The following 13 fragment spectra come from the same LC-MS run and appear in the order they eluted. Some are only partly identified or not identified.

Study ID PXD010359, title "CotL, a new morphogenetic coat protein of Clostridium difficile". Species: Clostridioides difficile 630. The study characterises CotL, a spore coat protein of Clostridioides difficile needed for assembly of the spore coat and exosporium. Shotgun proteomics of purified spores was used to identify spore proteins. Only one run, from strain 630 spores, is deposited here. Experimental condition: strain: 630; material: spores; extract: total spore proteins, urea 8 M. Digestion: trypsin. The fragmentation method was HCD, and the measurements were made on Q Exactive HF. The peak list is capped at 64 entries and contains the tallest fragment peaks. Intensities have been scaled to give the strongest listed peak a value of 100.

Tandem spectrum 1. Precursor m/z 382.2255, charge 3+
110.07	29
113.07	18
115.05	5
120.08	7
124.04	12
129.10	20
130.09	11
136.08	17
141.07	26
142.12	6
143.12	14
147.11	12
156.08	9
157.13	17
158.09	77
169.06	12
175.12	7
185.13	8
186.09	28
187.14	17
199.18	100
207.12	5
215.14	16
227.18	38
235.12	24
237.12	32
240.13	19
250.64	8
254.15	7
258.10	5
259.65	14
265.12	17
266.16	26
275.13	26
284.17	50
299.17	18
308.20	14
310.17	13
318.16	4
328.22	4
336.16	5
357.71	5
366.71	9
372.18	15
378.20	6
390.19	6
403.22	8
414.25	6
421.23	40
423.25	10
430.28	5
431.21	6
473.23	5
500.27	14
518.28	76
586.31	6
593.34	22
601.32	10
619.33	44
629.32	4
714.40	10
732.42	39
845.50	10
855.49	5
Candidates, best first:
#1 NAIIITPHHK selected as M+1, 99%
Elemental formula: C52H86N16O13; Intensity explained: 76%; Order not shown by the fragments: N1-A2
Peak labels: 199.18 -> internal II-CO; 158.09 -> a2; 518.28 -> y4; 284.17 -> y2; 619.33 -> y5; 421.23 -> y3; 732.42 -> y6; 227.18 -> internal II; 110.07 -> Imm-H; 186.09 -> b2; 266.16 -> y2-H2O; 275.13 -> internal HH; 235.12 -> internal PH; 129.10 -> y1-H2O; 299.17 -> b3; 187.14 -> internal IT-CO; 157.13 -> internal AI-CO; 215.14 -> internal IT; 372.18 -> internal PHH; 259.65 -> y4²⁺; 500.27 -> y4-H2O; 310.17 -> y5²⁺; 147.11 -> y1; 169.06 -> b2-NH3; 130.09 -> y1-NH3; 601.32 -> y5-H2O; 423.25 -> y7²⁺; 714.40 -> y6-H2O; 845.50 -> y7; 366.71 -> y6²⁺; 185.13 -> internal AI; 403.22 -> y3-H2O; 414.25 -> y7-H2O²⁺; 473.23 -> internal TPHH; 357.71 -> y6-H2O²⁺; 207.12 -> internal PH-CO; 336.16 -> internal TPH; 328.22 -> internal IIT; 318.16 -> internal TPH-H2O

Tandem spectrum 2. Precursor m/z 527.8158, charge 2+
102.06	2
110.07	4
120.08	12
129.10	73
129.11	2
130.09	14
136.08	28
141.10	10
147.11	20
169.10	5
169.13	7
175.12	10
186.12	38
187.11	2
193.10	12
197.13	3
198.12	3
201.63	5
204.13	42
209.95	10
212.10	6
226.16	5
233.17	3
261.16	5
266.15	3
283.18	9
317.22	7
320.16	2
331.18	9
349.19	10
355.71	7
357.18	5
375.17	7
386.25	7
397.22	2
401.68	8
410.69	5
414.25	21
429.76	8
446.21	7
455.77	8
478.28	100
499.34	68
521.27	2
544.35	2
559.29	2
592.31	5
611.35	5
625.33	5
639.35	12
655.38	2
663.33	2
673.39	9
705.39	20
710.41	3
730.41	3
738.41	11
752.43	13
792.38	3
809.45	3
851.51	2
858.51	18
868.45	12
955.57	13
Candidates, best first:
#1 VPK[Carbamidomethyl]ENLLGK, 75%
Peak labels: 478.28 -> y8²⁺; 129.10 -> y1-H2O; 204.13 -> y2; 186.12 -> y2-H2O; 147.11 -> y1; 858.51 -> y7; 130.09 -> y1-NH3; 752.43 -> internal PK[Carbamidomethyl]ENLL; 955.57 -> y8; 639.35 -> internal PK[Carbamidomethyl]ENL; 738.41 -> b6; 673.39 -> y6; 429.76 -> y7²⁺; 169.13 -> a2; 317.22 -> y3; 625.33 -> b5; 357.18 -> internal ENL; 197.13 -> b2; 544.35 -> y5; 187.11 -> y2-NH3; 102.06 -> Imm-E; 655.38 -> y6-H2O; 851.51 -> b7

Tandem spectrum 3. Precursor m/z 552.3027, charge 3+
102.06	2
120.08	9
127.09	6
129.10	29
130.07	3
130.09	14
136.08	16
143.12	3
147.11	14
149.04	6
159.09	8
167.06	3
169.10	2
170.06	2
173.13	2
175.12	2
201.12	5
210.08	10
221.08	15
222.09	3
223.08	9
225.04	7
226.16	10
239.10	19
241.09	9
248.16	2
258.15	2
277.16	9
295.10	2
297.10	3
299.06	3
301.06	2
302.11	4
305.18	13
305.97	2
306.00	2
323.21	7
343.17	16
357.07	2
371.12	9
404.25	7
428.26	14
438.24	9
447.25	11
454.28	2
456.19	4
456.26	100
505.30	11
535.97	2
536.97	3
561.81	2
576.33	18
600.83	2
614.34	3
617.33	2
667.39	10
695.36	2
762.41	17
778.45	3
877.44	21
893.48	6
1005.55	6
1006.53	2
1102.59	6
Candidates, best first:
#1 [Carbamidomethyl]-RELPPKDWATVGTK, 70%
Peak labels: 456.26 -> b3; 129.10 -> y1-H2O; 877.44 -> y8; 576.33 -> y6; 762.41 -> y7; 343.17 -> b2; 130.09 -> y1-NH3; 147.11 -> y1; 428.26 -> a3; 305.18 -> y3; 447.25 -> b7²⁺; 505.30 -> y5; 226.16 -> internal PK; 277.16 -> b4²⁺; 438.24 -> b3-H2O; 159.09 -> Imm-W; 404.25 -> y4; 323.21 -> internal PPK; 1005.55 -> y9; 1102.59 -> y10; 893.48 -> b7; 201.12 -> internal TV; 302.11 -> internal DW; 778.45 -> b6; 173.13 -> internal TV-CO; 102.06 -> Imm-E; 695.36 -> b12-H2O²⁺; 248.16 -> y2; 617.33 -> b10-H2O²⁺

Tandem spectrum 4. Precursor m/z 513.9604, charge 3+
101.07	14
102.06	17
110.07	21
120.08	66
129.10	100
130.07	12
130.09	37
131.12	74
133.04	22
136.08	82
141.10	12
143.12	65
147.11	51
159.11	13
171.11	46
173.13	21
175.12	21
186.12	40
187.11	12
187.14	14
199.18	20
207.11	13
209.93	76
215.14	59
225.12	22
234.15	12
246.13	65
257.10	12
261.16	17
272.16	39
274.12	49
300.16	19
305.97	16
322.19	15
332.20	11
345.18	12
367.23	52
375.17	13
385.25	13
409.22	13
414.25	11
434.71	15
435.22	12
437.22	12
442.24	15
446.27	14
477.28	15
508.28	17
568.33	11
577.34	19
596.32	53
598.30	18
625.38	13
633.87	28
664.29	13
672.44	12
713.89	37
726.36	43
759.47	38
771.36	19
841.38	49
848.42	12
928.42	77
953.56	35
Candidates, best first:
#1 IC[Carbamidomethyl]ITVGHSILK[Carbamidomethyl]GGK, 75%
Peak labels: 129.10 -> y1-H2O; 246.13 -> a2; 147.11 -> y1; 274.12 -> b2; 186.12 -> y2-H2O; 759.47 -> y7; 713.89 -> y13²⁺; 130.09 -> y1-NH3; 953.56 -> y9; 633.87 -> y12²⁺; 133.04 -> Imm-C(cam); 110.07 -> Imm-H; 577.34 -> y11²⁺; 261.16 -> y3; 508.28 -> precursor-NH3³⁺; 477.28 -> y9²⁺; 446.27 -> y4; 375.17 -> internal C[Carbamidomethyl]IT; 672.44 -> y6; 187.11 -> y2-NH3; 568.33 -> y11-H2O²⁺

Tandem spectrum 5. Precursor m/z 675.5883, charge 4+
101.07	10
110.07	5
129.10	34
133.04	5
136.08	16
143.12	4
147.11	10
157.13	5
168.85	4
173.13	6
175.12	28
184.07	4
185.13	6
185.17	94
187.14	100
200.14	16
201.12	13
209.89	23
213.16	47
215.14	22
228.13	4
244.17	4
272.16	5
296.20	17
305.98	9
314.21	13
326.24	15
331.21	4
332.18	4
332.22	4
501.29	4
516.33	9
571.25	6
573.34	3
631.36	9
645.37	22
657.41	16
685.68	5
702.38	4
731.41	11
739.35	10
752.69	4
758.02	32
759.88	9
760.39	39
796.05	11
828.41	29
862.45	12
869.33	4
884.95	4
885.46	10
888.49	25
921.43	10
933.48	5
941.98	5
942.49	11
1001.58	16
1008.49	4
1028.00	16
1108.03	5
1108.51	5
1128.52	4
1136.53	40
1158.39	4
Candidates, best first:
#1 IVTIGC[Carbamidomethyl]GDNLHDC[Carbamidomethyl]EILKDEVNKR selected as M+1, 99%
Elemental formula: C112H188N34O39S2; Intensity explained: 71%; Order not shown by the fragments: I1-V2, G7-D8, C13-I15, V20-K22
Peak labels: 187.14 -> internal TI-CO; 185.17 -> a2; 213.16 -> b2; 1136.53 -> y19²⁺; 760.39 -> y6; 758.02 -> y19³⁺; 828.41 -> y13²⁺; 175.12 -> y1; 888.49 -> y7; 645.37 -> y5; 215.14 -> internal TI; 296.20 -> b3-H2O; 1001.58 -> y8; 1028.00 -> y17²⁺; 200.14 -> internal NL-CO; 201.12 -> internal VT; 314.21 -> b3; 942.49 -> y15²⁺ iso1; 885.46 -> y14²⁺ iso1; 759.88 -> y12²⁺; 516.33 -> y4; 173.13 -> internal VT-CO; 133.04 -> Imm-C(cam); 110.07 -> Imm-H; 941.98 -> y15²⁺; 272.16 -> internal TIG; 685.68 -> y17³⁺; 933.48 -> y15-NH3²⁺; 1108.03 -> y18²⁺; 228.13 -> internal NL; 884.95 -> y14²⁺; 702.38 -> y11²⁺; 501.29 -> y8²⁺

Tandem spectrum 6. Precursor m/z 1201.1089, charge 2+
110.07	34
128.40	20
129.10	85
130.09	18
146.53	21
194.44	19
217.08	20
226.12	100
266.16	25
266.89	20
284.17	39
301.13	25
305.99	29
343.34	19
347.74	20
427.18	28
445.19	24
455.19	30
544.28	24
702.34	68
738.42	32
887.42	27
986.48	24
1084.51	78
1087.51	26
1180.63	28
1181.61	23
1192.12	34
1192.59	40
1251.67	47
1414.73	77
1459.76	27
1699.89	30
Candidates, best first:
#1 IDSEKEGQVYAEALELNNLHK selected as M+1, 90%
Elemental formula: C104H166N28O37; Intensity explained: 48%; Order not shown by the fragments: I1-E4, K5-E6, G7-Q8, E12-E15, L16-L19, H20-K21
Peak labels: 129.10 -> y1-H2O; 1414.73 -> y12; 702.34 -> b6; 1251.67 -> y11; 284.17 -> y2; 110.07 -> Imm-H; 738.42 -> y6; 1180.63 -> y10; 427.18 -> b4-H2O; 887.42 -> b8; 266.16 -> y2-H2O; 445.19 -> b4; 986.48 -> b9; 130.09 -> y1-NH3

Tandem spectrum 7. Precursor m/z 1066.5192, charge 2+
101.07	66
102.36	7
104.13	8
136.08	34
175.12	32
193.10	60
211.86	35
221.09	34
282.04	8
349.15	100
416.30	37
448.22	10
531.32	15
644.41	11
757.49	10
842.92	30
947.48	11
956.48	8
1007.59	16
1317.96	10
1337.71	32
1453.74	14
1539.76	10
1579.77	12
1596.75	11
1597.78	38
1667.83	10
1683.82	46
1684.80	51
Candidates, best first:
#1 GYQVSGSDSNESYLLDKLR selected as M+1, 98%
Elemental formula: C91H143N25O34; Intensity explained: 68%; Order not shown by the fragments: G1-Y2, S5-G6, S7-D8, S9-E11, S12-Y13, K17-L18
Peak labels: 349.15 -> b3; 101.07 -> Imm-Q; 193.10 -> a2; 1683.82 -> y15; 416.30 -> y3; 221.09 -> b2; 136.08 -> Imm-Y; 175.12 -> y1; 1337.71 -> y11; 1007.59 -> y8; 531.32 -> y4; 1579.77 -> y14-NH3; 644.41 -> y5; 757.49 -> y6; 448.22 -> b4; 1539.76 -> y13

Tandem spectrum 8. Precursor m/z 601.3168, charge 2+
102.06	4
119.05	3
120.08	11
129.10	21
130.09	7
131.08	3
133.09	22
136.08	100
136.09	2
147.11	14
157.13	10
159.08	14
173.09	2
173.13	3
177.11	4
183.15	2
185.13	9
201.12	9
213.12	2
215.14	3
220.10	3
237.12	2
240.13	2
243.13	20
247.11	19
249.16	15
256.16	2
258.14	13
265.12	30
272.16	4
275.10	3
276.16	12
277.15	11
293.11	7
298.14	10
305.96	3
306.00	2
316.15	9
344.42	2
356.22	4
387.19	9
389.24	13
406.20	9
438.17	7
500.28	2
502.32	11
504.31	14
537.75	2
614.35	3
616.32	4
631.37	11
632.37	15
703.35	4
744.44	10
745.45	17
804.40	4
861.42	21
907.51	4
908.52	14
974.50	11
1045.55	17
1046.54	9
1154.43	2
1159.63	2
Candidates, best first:
#1 EYYLEIIEK selected as M+2, 99%
Elemental formula: C57H86N10O18; Intensity explained: 47%; Order not shown by the fragments: E1-Y2, Y3-L4
Peak labels: 136.08 -> Imm-Y; 265.12 -> a2; 129.10 -> y1-H2O; 632.37 -> y5 iso1; 908.52 -> y7 iso1; 147.11 -> y1; 258.14 -> y2-H2O; 389.24 -> y3; 276.16 -> y2; 631.37 -> y5; 502.32 -> y4; 406.20 -> internal YLE; 438.17 -> b3-H2O; 130.09 -> y1-NH3; 293.11 -> b2; 356.22 -> internal LEI; 102.06 -> a1; 907.51 -> y7; 275.10 -> b2-H2O

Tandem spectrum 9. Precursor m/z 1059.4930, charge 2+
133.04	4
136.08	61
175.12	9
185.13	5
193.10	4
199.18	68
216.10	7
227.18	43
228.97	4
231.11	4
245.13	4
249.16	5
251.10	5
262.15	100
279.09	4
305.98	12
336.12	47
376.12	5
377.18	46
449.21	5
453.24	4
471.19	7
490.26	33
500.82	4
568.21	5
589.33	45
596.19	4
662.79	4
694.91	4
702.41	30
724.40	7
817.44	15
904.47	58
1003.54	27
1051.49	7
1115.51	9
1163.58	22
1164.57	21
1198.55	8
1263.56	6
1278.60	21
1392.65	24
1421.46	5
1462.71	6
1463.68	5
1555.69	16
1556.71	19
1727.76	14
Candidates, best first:
#1 LIYGDYNDC[Carbamidomethyl]VSDIVIDSR selected as M+1, 99%
Elemental formula: C91H141N23O33S; Intensity explained: 77%; Order not shown by the fragments: G4-Y6
Peak labels: 262.15 -> y2; 199.18 -> a2; 136.08 -> Imm-Y; 904.47 -> y8; 336.12 -> internal YGD; 377.18 -> y3; 589.33 -> y5; 227.18 -> b2; 490.26 -> y4; 702.41 -> y6; 1003.54 -> y9; 1392.65 -> y12; 1163.58 -> y10; 1278.60 -> y11; 817.44 -> y7; 1727.76 -> y15; 175.12 -> y1; 133.04 -> Imm-C(cam); 245.13 -> y2-NH3

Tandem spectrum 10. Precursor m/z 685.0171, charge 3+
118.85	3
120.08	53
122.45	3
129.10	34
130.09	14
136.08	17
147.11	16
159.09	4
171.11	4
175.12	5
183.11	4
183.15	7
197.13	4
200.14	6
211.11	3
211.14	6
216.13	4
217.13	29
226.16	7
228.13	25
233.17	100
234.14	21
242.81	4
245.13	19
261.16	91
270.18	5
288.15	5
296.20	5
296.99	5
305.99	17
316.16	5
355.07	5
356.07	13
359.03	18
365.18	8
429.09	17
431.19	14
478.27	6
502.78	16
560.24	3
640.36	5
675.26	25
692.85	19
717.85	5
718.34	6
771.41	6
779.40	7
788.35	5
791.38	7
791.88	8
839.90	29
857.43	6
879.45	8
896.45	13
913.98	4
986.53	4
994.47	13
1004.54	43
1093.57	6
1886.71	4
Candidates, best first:
#1 IFLPFADEDPKTAEIMSK selected as M+1, 99%
Elemental formula: C94H146N20O29S; Intensity explained: 70%; Order not shown by the fragments: I1-F2, A6-D9, P10-K11, T12-E14
Peak labels: 233.17 -> a2; 261.16 -> b2; 120.08 -> Imm-F; 1004.54 -> y9; 129.10 -> y1-H2O; 217.13 -> internal PF-CO; 839.90 -> y15²⁺; 675.26 -> internal PFADED; 234.14 -> y2; 245.13 -> internal PF; 147.11 -> y1; 502.78 -> y9²⁺; 431.19 -> internal PFAD; 130.09 -> y1-NH3; 896.45 -> y16²⁺; 365.18 -> y3; 791.88 -> y14²⁺ iso1; 779.40 -> y7; 791.38 -> y14²⁺; 183.15 -> internal LP-CO; 226.16 -> internal PK; 478.27 -> y4; 718.34 -> y13²⁺ iso1; 211.14 -> internal LP; 717.85 -> y13²⁺; 316.16 -> internal PFA; 986.53 -> y9-H2O; 216.13 -> y2-H2O

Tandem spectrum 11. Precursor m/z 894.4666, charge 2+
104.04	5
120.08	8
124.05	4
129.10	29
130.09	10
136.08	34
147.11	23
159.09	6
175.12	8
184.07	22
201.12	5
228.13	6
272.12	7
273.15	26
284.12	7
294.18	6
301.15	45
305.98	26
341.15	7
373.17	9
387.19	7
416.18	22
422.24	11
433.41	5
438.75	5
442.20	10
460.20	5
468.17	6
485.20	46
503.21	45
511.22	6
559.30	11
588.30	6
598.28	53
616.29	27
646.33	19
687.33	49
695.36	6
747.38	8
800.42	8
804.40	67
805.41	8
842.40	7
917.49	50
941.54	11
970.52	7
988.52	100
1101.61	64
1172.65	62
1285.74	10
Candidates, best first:
#1 [Carbamyl]-TGVDSLAIAIGTSHGAFK, 90%
Elemental formula: C78H126N22O26; Error: -1.5 ppm; Intensity explained: 82%; Order not shown by the fragments: T1-V3, G15-A16
Peak labels: 988.52 -> y10; 804.40 -> y8; 1101.61 -> y11; 1172.65 -> y12; 598.28 -> b6-H2O; 917.49 -> y9; 687.33 -> b7; 485.20 -> b5-H2O; 503.21 -> b5; 301.15 -> b3; 129.10 -> y1-H2O; 616.29 -> b6; 273.15 -> a3; 147.11 -> y1; 184.07 -> b2-H2O; 416.18 -> b4; 646.33 -> y6; 559.30 -> y5; 422.24 -> y4; 1285.74 -> y13; 130.09 -> y1-NH3; 747.38 -> y7; 800.42 -> b8; 120.08 -> Imm-F; 970.52 -> y10-H2O; 272.12 -> internal GVD; 387.19 -> internal DSLA; 588.30 -> a6; 294.18 -> y2; 201.12 -> internal SL

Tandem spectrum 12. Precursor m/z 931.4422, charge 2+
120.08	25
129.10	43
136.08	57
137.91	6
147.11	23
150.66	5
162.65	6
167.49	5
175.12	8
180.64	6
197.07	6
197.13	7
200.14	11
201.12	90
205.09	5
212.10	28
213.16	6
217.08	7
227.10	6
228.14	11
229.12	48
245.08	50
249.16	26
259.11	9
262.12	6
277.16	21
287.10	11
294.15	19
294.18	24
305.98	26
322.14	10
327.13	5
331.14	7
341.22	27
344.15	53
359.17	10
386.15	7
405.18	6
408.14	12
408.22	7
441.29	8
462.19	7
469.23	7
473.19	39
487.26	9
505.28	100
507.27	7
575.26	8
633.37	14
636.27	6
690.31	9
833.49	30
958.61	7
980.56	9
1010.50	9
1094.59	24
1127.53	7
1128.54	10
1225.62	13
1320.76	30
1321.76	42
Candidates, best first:
#1 DLDEYMNFSLKPNFK selected as M+1, 98%
Elemental formula: C85H125N19O26S; Intensity explained: 64%; Order not shown by the fragments: D1-L2, Y5-M6, S9-L10
Peak labels: 505.28 -> y4; 201.12 -> a2; 136.08 -> Imm-Y; 344.15 -> b3; 245.08 -> internal DE; 229.12 -> b2; 129.10 -> y1-H2O; 473.19 -> b4; 833.49 -> y7; 212.10 -> internal PN; 120.08 -> Imm-F; 294.18 -> y2; 1094.59 -> y9; 147.11 -> y1; 277.16 -> y2-NH3; 633.37 -> y5; 408.14 -> internal DEY; 359.17 -> internal PNF; 980.56 -> y8; 487.26 -> y4-H2O; 217.08 -> internal DE-CO; 408.22 -> y3; 262.12 -> internal NF

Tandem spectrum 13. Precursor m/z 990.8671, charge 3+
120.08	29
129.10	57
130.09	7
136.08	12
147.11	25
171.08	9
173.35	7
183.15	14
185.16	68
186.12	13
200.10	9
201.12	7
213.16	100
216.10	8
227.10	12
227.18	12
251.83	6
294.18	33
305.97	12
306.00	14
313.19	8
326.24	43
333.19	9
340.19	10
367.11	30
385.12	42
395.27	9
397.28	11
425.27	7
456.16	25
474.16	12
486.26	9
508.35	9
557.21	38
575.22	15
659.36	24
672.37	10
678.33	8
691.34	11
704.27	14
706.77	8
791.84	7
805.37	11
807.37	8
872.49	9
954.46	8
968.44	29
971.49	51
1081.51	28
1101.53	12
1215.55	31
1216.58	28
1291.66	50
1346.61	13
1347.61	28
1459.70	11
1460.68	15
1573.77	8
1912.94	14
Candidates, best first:
#1 VLLAQSLFGKPEILLMDEPTNHLDFK selected as M+2, 85%
Elemental formula: C137H218N32O39S; Intensity explained: 49%; Order not shown by the fragments: V1-L2, Q5-L14, D17-E18, P19-N21, H22-D24
Peak labels: 213.16 -> b2; 185.16 -> a2; 129.10 -> y1-H2O; 971.49 -> y8; 326.24 -> b3; 294.18 -> y2; 1215.55 -> y10; 120.08 -> Imm-F; 1347.61 -> y11 iso1; 147.11 -> y1; 659.36 -> y5; 1346.61 -> y11; 397.28 -> b4; 1459.70 -> y12; 340.19 -> internal PEI; 333.19 -> internal FGK; 486.26 -> y8²⁺; 954.46 -> y8-NH3; 313.19 -> internal LAQ; 130.09 -> y1-NH3